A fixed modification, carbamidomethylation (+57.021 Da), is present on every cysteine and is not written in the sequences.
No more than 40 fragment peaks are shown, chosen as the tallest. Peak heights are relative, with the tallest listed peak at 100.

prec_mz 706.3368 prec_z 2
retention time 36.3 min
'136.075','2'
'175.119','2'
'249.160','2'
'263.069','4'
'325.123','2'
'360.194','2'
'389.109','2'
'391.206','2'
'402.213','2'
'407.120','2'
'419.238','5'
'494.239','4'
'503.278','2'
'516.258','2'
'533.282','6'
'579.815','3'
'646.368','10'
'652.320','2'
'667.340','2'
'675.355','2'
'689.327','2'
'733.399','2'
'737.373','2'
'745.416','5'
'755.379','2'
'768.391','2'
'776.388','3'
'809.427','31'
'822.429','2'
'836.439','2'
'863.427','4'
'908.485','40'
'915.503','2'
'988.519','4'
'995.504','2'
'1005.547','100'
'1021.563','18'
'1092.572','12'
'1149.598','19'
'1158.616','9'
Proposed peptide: M[Oxidation]N[Deamidated]GSPVYLNPFR [confident]
Mods: oxidation on M1 and deamidation on N2
Elemental formula: C63H94N16O19S
Calculated mass: 1410.6602 Da
Error: -0.8 ppm
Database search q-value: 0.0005
Peak annotations:
175.119 → y1+ +R
419.238 → y3+ +PF
533.282 → y4+ +N
646.368 → y5+ +L
809.427 → y6+ +Y
908.485 → y7+ +V
1005.547 → y8+ +P
503.278 → y8++
1092.572 → y9+ +S
1149.598 → y10+ +G
263.069 → b2+ +M[Oxidation]N[Deamidated]
407.120 → b4+ +GS
402.213 → y3-NH3+
516.258 → y4-NH3+
988.519 → y8-NH3+
389.109 → b4-H2O+
136.075 → imm. Y

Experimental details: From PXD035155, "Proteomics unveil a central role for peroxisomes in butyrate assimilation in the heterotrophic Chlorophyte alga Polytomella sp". organism=Polytomella sp. SAG 198.80. The sample: strain: SAG 198.80; material: cells; medium: HBP medium with butyrate (1 gC/L); time: exponential growth phase. The proteins had been digested by trypsin. Measured on Q Exactive HF.